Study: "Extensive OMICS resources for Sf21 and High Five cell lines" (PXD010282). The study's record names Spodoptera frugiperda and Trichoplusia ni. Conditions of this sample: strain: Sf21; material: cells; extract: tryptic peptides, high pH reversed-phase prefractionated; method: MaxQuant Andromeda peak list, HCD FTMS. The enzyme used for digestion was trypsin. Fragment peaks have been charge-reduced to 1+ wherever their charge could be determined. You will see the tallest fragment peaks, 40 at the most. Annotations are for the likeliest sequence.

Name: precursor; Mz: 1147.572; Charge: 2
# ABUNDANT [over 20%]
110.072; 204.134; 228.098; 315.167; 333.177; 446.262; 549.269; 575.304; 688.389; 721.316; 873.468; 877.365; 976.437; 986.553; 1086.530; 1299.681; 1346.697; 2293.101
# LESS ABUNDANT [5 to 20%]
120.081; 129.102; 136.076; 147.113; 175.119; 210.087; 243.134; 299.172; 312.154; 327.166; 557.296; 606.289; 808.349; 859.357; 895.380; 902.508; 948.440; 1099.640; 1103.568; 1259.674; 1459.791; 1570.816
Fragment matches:
m/z 1346.70: y12
m/z 873.47: y8
m/z 204.13: y2
m/z 575.30: y5
m/z 315.17: y3-H2O
m/z 228.10: b3-H2O
m/z 446.26: y4
m/z 333.18: y3
m/z 688.39: y6
m/z 986.55: y9
m/z 129.10: y1-H2O
m/z 1570.82: y14-NH3
m/z 327.17: b4-H2O
m/z 1459.79: y13
m/z 147.11: y1
m/z 299.17: internal LGQ
m/z 243.13: internal IE
m/z 1259.67: y11
m/z 557.30: y5-H2O
m/z 948.44: b9
m/z 1099.64: y10
Best match: GSTVNTM(+15.99)QISC(+57.02)LLGQIELEGK
ID confidence: 0.99
PTMs: oxidation on M7 and carbamidomethylation on C11; Molecular formula: C95H164N26O35S2; Calculated mass: 2293.1294 Da; Matched intensity: 55%; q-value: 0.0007; Order not fixed by the main ion series: G1-Q8, G14-Q15